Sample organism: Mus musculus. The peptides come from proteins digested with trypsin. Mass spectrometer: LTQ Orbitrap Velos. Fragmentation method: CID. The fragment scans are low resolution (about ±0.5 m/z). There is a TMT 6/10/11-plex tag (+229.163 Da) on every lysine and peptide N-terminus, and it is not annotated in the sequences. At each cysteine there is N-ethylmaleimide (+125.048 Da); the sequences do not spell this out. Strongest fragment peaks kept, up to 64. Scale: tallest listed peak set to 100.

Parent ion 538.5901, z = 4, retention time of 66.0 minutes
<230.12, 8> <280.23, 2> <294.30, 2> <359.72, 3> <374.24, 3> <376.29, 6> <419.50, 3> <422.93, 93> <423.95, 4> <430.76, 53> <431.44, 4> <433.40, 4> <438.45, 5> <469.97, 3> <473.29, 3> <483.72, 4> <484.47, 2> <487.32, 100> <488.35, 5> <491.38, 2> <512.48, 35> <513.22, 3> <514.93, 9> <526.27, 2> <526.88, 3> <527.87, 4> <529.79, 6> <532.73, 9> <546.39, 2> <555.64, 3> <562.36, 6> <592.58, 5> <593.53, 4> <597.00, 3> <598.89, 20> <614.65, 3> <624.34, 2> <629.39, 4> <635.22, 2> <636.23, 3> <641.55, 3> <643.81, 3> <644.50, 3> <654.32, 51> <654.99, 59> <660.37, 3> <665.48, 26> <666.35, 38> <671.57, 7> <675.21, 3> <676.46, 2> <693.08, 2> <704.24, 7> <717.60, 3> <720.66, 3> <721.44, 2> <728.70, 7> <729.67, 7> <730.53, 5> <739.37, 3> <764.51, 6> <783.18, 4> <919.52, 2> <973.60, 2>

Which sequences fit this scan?
KMFTLLDVVNRK (confident)

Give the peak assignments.
376.29 [y1], 422.93 [y5++], 717.60 [y10++], 597.00 [b6++], 654.32 [b7++]

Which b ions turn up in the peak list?
b6 and b7.

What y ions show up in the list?
y1, y5 and y10.

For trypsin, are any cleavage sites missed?
The missed-cleavage count is 2, with no cut after K1 and R11.